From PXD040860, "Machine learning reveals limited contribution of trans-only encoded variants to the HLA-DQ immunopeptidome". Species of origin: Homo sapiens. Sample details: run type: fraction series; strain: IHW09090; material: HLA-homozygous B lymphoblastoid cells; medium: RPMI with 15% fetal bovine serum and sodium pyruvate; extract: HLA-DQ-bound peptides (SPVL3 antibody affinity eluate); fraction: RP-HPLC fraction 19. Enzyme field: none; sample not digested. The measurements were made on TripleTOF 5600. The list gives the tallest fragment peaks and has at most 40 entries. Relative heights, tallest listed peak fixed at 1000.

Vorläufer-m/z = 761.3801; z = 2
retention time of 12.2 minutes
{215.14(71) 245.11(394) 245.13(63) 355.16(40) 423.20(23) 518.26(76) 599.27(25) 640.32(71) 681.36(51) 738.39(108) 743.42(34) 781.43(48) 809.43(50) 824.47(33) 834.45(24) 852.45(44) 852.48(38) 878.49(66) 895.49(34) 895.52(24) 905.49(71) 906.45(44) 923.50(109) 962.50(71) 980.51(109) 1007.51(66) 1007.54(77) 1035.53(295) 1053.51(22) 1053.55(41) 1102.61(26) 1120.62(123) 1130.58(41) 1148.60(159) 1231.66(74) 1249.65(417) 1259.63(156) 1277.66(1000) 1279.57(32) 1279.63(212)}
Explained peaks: y2 at 245.11, y6 at 599.27, y11 at 1053.55, y13 at 1279.63, y13^2 at 640.32, b8 at 852.45, b9 at 923.50, b10 at 980.51, b12 at 1148.60, b13 at 1277.66, y11-18 at 1035.53, y11-18^2 at 518.26, b8-18 at 834.45, b9-18 at 905.49, b9-17 at 906.45, b10-18 at 962.50, b12-18 at 1130.58, b13-18 at 1259.63, a2 at 215.14, a9 at 895.49, a12 at 1120.62, a13 at 1249.65, internal GPAE at 355.16
Shortlist:
1) ELPEGRGLAGPAEPE, 99%
Modified residues: none | Monoisotopic mass: 1520.7471 Da | Error: -0.9 ppm | Explained intensity: 81% | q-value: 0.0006 | Residues whose order the peaks leave open: E1-L2, P3-E4, G5-L8, P11-A12, P14-E15